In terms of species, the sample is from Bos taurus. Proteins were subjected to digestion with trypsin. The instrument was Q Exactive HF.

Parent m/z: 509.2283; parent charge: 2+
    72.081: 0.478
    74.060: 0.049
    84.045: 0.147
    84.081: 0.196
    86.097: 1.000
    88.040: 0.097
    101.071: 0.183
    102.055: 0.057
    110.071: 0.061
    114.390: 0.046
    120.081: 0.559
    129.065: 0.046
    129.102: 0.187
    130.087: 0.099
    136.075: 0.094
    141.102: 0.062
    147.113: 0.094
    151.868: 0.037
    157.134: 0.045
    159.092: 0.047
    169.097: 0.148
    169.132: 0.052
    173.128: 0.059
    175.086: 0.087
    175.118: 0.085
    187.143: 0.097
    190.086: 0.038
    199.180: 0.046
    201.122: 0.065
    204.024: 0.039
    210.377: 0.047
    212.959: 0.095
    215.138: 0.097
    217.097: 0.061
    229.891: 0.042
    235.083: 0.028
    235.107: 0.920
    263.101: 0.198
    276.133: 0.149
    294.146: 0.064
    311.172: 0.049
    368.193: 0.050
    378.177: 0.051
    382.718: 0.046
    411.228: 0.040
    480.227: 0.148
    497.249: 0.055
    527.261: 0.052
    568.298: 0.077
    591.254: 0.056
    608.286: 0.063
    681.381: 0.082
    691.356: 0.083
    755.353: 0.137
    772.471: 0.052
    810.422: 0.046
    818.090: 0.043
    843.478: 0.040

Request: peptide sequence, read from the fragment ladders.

From precursor m/z 509.2283 and charge 2+, the neutral mass comes to 1016.442 Da.

y-ion ladder, read starting at the C-terminus, from H2O plus a proton (19.018):
y1 147.113: +128.095 = K
y2 294.146: +147.033 = M(+15.99)
y3 480.227: +186.081 = W
y4 608.286: +128.059 = Q
y5 755.353: +147.067 = F
Step from the final y ion to the whole peptide (MH+): 262.10 = possibly D + F, or M + M (order not shown)

Partial sequence: <gap 262.10>FQWM(ox)K.

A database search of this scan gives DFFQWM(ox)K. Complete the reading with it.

DF weighs 262.095, for the gap of 262.10.
Its calculated mass is 1016.443 Da, and the precursor gives 1016.442.

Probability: 99%
Explained peaks: 84.045 [imm Q-NH3], 84.081 [imm K-NH3], 88.040 [a1], 101.071 [imm Q], 120.081 [imm F], 129.102 [y1-H2O], 130.087 [y1-NH3], 147.113 [y1], 159.092 [imm W], 235.107 [a2], 263.101 [b2], 294.146 [y2], 378.177 [y5++], 480.227 [y3], 591.254 [y4-NH3], 608.286 [y4], 691.356 [y5-CH4SO], 755.353 [y5]